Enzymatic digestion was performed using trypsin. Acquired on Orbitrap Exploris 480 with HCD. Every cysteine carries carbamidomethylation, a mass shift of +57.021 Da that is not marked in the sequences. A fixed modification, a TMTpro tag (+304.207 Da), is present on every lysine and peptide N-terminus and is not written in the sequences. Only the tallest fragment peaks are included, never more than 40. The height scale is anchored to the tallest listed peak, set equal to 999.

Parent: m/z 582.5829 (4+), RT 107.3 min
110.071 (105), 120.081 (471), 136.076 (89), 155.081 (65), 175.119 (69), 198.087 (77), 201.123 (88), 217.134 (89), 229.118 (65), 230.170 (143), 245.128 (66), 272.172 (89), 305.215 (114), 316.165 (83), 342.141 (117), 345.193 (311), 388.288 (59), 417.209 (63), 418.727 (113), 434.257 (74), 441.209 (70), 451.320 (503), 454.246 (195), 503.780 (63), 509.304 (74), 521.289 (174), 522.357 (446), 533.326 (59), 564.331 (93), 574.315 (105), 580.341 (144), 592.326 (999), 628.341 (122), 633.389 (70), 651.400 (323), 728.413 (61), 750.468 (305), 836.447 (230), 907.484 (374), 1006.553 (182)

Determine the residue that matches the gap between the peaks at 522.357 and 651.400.
The peaks are 129.043 apart, matching glutamate (E) with residue mass 129.043.

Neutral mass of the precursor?
2326.302 Da, the result of (m/z minus 1.00728) times 4.

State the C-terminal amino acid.
Lysine (K).

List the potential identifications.
ESAPFAVIGSNTVVEAK (99%)

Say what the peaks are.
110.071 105 unassigned
120.081 471 imm F
136.076 89 unassigned
155.081 65 unassigned
175.119 69 unassigned
198.087 77 unassigned
201.123 88 internal-TV
217.134 89 internal-PF-CO
229.118 65 internal-VE
230.170 143 unassigned
245.128 66 internal-PF
272.172 89 unassigned
305.215 114 cleaved tag
316.165 83 internal-APF
342.141 117 unassigned
345.193 311 unassigned
388.288 59 unassigned
417.209 63 unassigned
418.727 113 unassigned
434.257 74 b1
441.209 70 unassigned
451.320 503 y1
454.246 195 unassigned
503.780 63 unassigned
509.304 74 unassigned
521.289 174 b2
522.357 446 y2
533.326 59 unassigned
564.331 93 a3
574.315 105 b3-H2O
580.341 144 unassigned
592.326 999 b3
628.341 122 unassigned
633.389 70 y3-H2O
651.400 323 y3
728.413 61 unassigned
750.468 305 y4
836.447 230 b5
907.484 374 b6
1006.553 182 b7

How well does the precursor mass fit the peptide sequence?
Computed m/z 582.5830, giving -0.2 ppm error.

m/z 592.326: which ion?
Identity of m/z 592.326: b3 - the first 3 residues (ESA), charge 1+.

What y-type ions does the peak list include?
y1, y2, y3 and y4.